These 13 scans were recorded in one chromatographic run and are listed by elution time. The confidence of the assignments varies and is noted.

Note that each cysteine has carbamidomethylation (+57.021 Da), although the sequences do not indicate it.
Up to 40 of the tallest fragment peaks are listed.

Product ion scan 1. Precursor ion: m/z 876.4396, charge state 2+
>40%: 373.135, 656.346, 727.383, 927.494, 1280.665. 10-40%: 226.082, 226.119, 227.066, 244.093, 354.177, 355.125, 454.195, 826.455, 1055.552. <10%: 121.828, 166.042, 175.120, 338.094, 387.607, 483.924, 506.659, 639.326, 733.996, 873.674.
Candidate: QDEVPQQTVAPQQQR
Estimated probability: 0.99
Modified residues: none
Precursor error: +2.8 ppm
Neutral mass: 1750.865 Da
Explained peaks: [(175.120, "y1+"), (656.346, "y5+"), (727.383, "y6+"), (826.455, "y7+"), (927.494, "y8+"), (1055.552, "y9+"), (1280.665, "y11+"), (244.093, "b2+"), (373.135, "b3+"), (639.326, "y5-NH3+"), (226.082, "b2-H2O+"), (227.066, "b2-NH3+"), (355.125, "b3-H2O+"), (454.195, "b4-H2O+"), (226.119, "internal PQ"), (354.177, "internal PQQ")]

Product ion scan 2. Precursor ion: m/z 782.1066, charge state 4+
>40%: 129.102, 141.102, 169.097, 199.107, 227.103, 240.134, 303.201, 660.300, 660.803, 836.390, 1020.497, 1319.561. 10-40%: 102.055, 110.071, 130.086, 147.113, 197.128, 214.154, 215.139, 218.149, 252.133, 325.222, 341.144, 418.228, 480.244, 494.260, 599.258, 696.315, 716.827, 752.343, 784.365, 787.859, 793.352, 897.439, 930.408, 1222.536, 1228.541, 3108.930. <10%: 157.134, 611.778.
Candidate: KESMGPPGLESDPEPAALGSSSAHCTNN[Deamidated]GVK
Estimated probability: 0.90
Modified residues: deamidation on N28
Precursor error: -3.3 ppm
Neutral mass: 3124.397 Da
Explained peaks: [(147.113, "y1+"), (303.201, "y3+"), (418.228, "y4+"), (793.352, "y7+"), (930.408, "y8+"), (1319.561, "y13+"), (716.827, "y14++"), (752.343, "y15++"), (787.859, "y16++"), (836.390, "y17++"), (784.365, "b8+"), (897.439, "b9+"), (1228.541, "b12+"), (129.102, "y1-H2O+"), (130.086, "y1-NH3+"), (240.134, "b2-H2O+"), (141.102, "internal PA-CO"), (169.097, "internal PA"), (199.107, "internal PE-CO"), (227.103, "internal PE"), (252.133, "internal GPP"), (494.260, "internal PPGLE"), (102.055, "Imm-E"), (110.071, "Imm-H")]

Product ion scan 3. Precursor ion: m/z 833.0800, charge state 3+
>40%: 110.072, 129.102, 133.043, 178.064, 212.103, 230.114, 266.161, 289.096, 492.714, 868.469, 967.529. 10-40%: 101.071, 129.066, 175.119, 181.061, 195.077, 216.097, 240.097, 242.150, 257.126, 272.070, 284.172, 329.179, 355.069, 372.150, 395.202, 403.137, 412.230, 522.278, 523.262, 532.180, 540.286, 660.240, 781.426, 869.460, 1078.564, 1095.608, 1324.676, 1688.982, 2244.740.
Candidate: CQNEQLQTAVTQQVSQIQQHK at M+1
Estimated probability: 0.90
Modified residues: only the fixed ones
Neutral mass: 2496.218 Da (M+1 peak)
Explained peaks: [(284.172, "y2+"), (412.230, "y3+"), (540.286, "y4+"), (781.426, "y6+"), (868.469, "y7+"), (967.529, "y8+"), (1324.676, "y11+"), (289.096, "b2+"), (403.137, "b3+"), (532.180, "b4+"), (660.240, "b5+"), (129.102, "y1-H2O+"), (266.161, "y2-H2O+"), (395.202, "y3-NH3+"), (522.278, "y4-H2O+"), (523.262, "y4-NH3+"), (1078.564, "y9-NH3+"), (272.070, "b2-NH3+"), (133.043, "a1+"), (212.103, "internal QT-H2O"), (216.097, "internal SQ"), (230.114, "internal QT"), (242.150, "internal QL"), (257.126, "internal QQ"), (329.179, "internal VTQ"), (372.150, "internal QNE"), (101.071, "Imm-Q"), (110.072, "Imm-H")]

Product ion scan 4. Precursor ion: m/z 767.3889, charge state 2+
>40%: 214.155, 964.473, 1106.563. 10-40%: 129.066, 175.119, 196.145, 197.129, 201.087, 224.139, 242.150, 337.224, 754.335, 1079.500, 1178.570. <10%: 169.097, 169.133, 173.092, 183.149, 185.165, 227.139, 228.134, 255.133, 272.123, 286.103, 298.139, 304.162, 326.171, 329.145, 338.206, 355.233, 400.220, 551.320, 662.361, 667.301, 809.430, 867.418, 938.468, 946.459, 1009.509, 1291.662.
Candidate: QIIVDPLSFSEER at M+1
Estimated probability: 0.90
Modified residues: none
Neutral mass: 1532.763 Da (M+1 peak)
Explained peaks: [(175.119, "y1+"), (304.162, "y2+"), (667.301, "y5+"), (754.335, "y6+"), (867.418, "y7+"), (964.473, "y8+"), (1079.500, "y9+"), (1178.570, "y10+"), (1291.662, "y11+"), (242.150, "b2+"), (355.233, "b3+"), (946.459, "y8-H2O+"), (224.139, "b2-H2O+"), (337.224, "b3-H2O+"), (338.206, "b3-NH3+"), (551.320, "b5-H2O+"), (214.155, "a2+"), (326.171, "internal DPL")]

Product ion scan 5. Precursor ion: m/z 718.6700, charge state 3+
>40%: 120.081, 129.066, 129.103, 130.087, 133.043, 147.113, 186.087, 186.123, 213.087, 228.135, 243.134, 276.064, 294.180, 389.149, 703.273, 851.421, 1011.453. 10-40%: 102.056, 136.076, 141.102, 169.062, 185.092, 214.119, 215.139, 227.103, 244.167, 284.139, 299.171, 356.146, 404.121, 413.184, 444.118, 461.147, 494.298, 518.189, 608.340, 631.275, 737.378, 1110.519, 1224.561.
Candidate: GQCDLELINVCNENSLFK at M+1
Estimated probability: 0.85
Modified residues: only the fixed ones
Neutral mass: 2152.988 Da (M+1 peak)
Explained peaks: [(147.113, "y1+"), (294.180, "y2+"), (494.298, "y4+"), (608.340, "y5+"), (737.378, "y6+"), (851.421, "y7+"), (1011.453, "y8+"), (1110.519, "y9+"), (1224.561, "y10+"), (186.087, "b2+"), (461.147, "b4+"), (703.273, "b6+"), (129.103, "y1-H2O+"), (130.087, "y1-NH3+"), (169.062, "b2-NH3+"), (444.118, "b4-NH3+"), (186.123, "internal NV-CO"), (214.119, "internal NV"), (215.139, "internal LE-CO"), (228.135, "internal IN"), (243.134, "internal LE"), (276.064, "internal CD"), (389.149, "internal CDL"), (404.121, "internal QCD"), (518.189, "internal CDLE"), (102.056, "Imm-E"), (120.081, "Imm-F"), (133.043, "Imm-C(cam)")]

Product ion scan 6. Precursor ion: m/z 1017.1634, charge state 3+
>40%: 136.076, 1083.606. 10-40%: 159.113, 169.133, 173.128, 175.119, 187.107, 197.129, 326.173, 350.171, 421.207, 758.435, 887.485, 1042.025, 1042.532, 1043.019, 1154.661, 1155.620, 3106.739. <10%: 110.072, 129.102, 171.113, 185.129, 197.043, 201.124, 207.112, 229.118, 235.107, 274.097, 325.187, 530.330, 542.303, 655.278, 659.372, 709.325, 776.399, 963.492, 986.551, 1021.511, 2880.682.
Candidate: SVYAVSSNHSAAYN[Deamidated]GTDGLAPVEVEELLR
Estimated probability: 0.75
Runners-up: SVYAVSSN[Deamidated]HSAAYNGTDGLAPVEVEELLR [0.15]
Same sequence; the site is what is uncertain.
Neutral mass: 3048.468 Da
Explained peaks, assuming the first: [(175.119, "y1+"), (530.330, "y4+"), (659.372, "y5+"), (758.435, "y6+"), (887.485, "y7+"), (986.551, "y8+"), (1083.606, "y9+"), (542.303, "y9++"), (187.107, "b2+"), (350.171, "b3+"), (421.207, "b4+"), (159.113, "a2+"), (169.133, "internal PV-CO"), (171.113, "internal AV"), (185.129, "internal LA"), (197.129, "internal PV"), (201.124, "internal VE-CO"), (207.112, "internal YA-CO"), (229.118, "internal VE"), (235.107, "internal YA"), (326.173, "internal PVE"), (110.072, "Imm-H"), (136.076, "Imm-Y")]

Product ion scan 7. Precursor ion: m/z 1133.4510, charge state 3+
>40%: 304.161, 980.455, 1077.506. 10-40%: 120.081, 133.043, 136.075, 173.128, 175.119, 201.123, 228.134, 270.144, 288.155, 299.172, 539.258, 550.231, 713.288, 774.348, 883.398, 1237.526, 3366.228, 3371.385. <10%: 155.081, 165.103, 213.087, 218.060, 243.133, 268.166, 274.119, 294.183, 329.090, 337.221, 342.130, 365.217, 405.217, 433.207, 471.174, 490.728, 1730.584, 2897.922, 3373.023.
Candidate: SLSYPDEECNEACLEGCFCPPGLYMDER
Estimated probability: 0.90
Modified residues: only the fixed ones
Precursor error: -0.9 ppm
Neutral mass: 3397.331 Da
Explained peaks: [(175.119, "y1+"), (304.161, "y2+"), (550.231, "y4+"), (713.288, "y5+"), (883.398, "y7+"), (980.455, "y8+"), (490.728, "y8++"), (1077.506, "y9+"), (539.258, "y9++"), (1237.526, "y10+"), (201.123, "b2+"), (288.155, "b3+"), (270.144, "b3-H2O+"), (433.207, "b4-H2O+"), (173.128, "a2+"), (155.081, "internal PG"), (213.087, "internal PD"), (218.060, "internal GC"), (243.133, "internal LE"), (268.166, "internal PGL"), (342.130, "internal PDE"), (365.217, "internal PPGL"), (471.174, "internal PDEE"), (120.081, "Imm-F"), (133.043, "Imm-C(cam)"), (136.075, "Imm-Y")]

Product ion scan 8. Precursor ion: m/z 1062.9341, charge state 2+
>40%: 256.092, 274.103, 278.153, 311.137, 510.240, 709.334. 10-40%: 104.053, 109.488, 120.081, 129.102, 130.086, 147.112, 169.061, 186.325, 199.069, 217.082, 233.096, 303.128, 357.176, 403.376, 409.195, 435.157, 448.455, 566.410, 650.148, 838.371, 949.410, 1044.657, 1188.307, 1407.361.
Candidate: EGSMSEDEFFQEAQTMMK
Estimated probability: 0.90
Modified residues: none
Precursor error: +2.4 ppm
Neutral mass: 2123.854 Da
Explained peaks: [(147.112, "y1+"), (278.153, "y2+"), (409.195, "y3+"), (510.240, "y4+"), (709.334, "y6+"), (838.371, "y7+"), (274.103, "b3+"), (129.102, "y1-H2O+"), (130.086, "y1-NH3+"), (949.410, "y8-NH3+"), (169.061, "b2-H2O+"), (256.092, "b3-H2O+"), (199.069, "internal SE-H2O"), (217.082, "internal SE"), (233.096, "internal TM"), (435.157, "internal SMSE"), (104.053, "Imm-M"), (120.081, "Imm-F")]

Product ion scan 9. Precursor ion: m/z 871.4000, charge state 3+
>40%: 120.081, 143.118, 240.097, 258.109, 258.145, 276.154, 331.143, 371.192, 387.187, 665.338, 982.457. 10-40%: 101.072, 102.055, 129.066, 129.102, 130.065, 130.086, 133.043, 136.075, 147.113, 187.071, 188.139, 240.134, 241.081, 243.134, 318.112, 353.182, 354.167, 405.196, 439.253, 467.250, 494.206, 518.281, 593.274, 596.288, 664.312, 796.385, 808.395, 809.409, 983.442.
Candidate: QELIECVANSDEQLGEMFLEEK at M+1
Estimated probability: 0.65
Runners-up: QELIECVAN[Deamidated]SDEQLGEMFLEEK [0.15]; QELIECVANSDEQ[Deamidated]LGEMFLEEK [0.10]
Neutral mass: 2611.178 Da (M+1 peak)
Explained peaks, assuming the first: [(147.113, "y1+"), (276.154, "y2+"), (405.196, "y3+"), (518.281, "y4+"), (796.385, "y6+"), (982.457, "y8+"), (258.109, "b2+"), (371.192, "b3+"), (129.102, "y1-H2O+"), (130.086, "y1-NH3+"), (258.145, "y2-H2O+"), (387.187, "y3-H2O+"), (240.097, "b2-H2O+"), (241.081, "b2-NH3+"), (353.182, "b3-H2O+"), (354.167, "b3-NH3+"), (467.250, "b4-NH3+"), (596.288, "b5-NH3+"), (101.072, "a1+"), (187.071, "internal GE"), (243.134, "internal EL"), (318.112, "internal GEM"), (331.143, "internal CVA"), (102.055, "Imm-E"), (120.081, "Imm-F"), (133.043, "Imm-C(cam)")]

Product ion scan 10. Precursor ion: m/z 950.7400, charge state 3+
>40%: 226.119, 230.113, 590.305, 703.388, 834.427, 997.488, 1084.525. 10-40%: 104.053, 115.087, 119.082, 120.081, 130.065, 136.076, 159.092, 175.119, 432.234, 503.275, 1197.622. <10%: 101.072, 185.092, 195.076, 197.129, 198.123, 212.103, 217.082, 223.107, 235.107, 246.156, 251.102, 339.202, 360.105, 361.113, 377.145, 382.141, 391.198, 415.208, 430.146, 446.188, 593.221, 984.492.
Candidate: TQTDFNDMEDDDPQISYMISAWAR at M+1
Estimated probability: 0.90
Modified residues: none
Neutral mass: 2849.198 Da (M+1 peak)
Explained peaks: [(175.119, "y1+"), (246.156, "y2+"), (432.234, "y3+"), (503.275, "y4+"), (590.305, "y5+"), (703.388, "y6+"), (834.427, "y7+"), (997.488, "y8+"), (1084.525, "y9+"), (230.113, "b2+"), (446.188, "b4+"), (415.208, "y3-NH3+"), (212.103, "b2-H2O+"), (198.123, "internal PQ-CO"), (217.082, "internal TD"), (223.107, "internal SY-CO"), (226.119, "internal PQ"), (251.102, "internal SY"), (339.202, "internal PQI"), (360.105, "internal EDD"), (377.145, "internal DFN"), (382.141, "internal SYM"), (101.072, "Imm-Q"), (104.053, "Imm-M"), (120.081, "Imm-F"), (136.076, "Imm-Y"), (159.092, "Imm-W")]

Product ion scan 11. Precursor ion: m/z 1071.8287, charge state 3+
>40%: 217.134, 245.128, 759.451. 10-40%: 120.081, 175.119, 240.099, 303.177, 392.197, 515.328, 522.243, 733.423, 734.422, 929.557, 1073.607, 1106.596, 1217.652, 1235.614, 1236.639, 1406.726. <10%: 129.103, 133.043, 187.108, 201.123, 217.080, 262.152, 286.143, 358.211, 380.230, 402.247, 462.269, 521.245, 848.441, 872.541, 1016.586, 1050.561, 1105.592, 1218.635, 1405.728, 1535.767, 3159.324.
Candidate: ASEQGDSMLGDLLDSDCTTGSGSGLPFLVQR
Estimated probability: 0.90
Modified residues: only the fixed ones
Precursor error: +1.3 ppm
Neutral mass: 3212.464 Da
Explained peaks: [(175.119, "y1+"), (303.177, "y2+"), (402.247, "y3+"), (515.328, "y4+"), (759.451, "y6+"), (380.230, "y6++"), (872.541, "y7+"), (929.557, "y8+"), (1016.586, "y9+"), (1073.607, "y10+"), (1217.652, "y12+"), (217.080, "internal SE"), (217.134, "internal PF-CO"), (245.128, "internal PF"), (358.211, "internal LPF"), (120.081, "Imm-F"), (133.043, "Imm-C(cam)")]

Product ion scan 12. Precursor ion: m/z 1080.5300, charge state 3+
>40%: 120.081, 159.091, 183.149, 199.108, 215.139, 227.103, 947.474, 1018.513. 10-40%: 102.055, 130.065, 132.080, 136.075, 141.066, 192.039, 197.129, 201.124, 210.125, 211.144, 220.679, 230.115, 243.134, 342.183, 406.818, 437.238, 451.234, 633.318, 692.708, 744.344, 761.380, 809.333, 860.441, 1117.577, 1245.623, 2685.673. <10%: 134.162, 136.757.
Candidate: ELPEPLMTFNLYEEWTQVASVQDQDKK at M+1
Estimated probability: 0.90
Modified residues: none
Neutral mass: 3238.568 Da (M+1 peak)
Explained peaks: [(633.318, "y5+"), (761.380, "y6+"), (860.441, "y7+"), (947.474, "y8+"), (1018.513, "y9+"), (1117.577, "y10+"), (1245.623, "y11+"), (243.134, "b2+"), (744.344, "y6-NH3+"), (102.055, "a1+"), (215.139, "a2+"), (183.149, "internal LP-CO"), (199.108, "internal PE-CO"), (211.144, "internal LP"), (227.103, "internal PE"), (342.183, "internal PLM"), (437.238, "internal LPEP"), (120.081, "Imm-F"), (136.075, "Imm-Y"), (159.091, "Imm-W")]

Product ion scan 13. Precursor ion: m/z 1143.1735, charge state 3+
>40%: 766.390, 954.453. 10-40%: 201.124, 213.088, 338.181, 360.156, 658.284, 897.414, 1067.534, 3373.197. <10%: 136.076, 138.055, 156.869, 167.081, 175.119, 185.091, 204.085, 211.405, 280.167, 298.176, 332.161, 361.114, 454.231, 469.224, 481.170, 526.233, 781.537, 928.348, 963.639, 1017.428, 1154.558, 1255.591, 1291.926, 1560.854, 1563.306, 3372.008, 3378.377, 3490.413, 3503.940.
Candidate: DLPDFPSINMDPAGLDDEDDTSIGMPSLMYR
Estimated probability: 0.90
Modified residues: none
Precursor error: +1.3 ppm
Neutral mass: 3426.499 Da
Explained peaks: [(175.119, "y1+"), (338.181, "y2+"), (469.224, "y3+"), (766.390, "y6+"), (954.453, "y8+"), (1067.534, "y9+"), (1154.558, "y10+"), (201.124, "a2+"), (298.176, "a3+"), (167.081, "internal PS-H2O"), (185.091, "internal PS"), (213.088, "internal PD"), (332.161, "internal FPS"), (360.156, "internal PDF"), (361.114, "internal NMD"), (454.231, "internal PAGLD"), (658.284, "internal PSINMD"), (136.076, "Imm-Y")]

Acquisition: The sample was sourced from Homo sapiens. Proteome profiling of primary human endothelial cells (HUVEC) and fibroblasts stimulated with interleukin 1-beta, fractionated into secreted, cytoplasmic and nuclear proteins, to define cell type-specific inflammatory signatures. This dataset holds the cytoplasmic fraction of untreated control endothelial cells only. Cleaved with trypsin. Fragment ions were generated by HCD.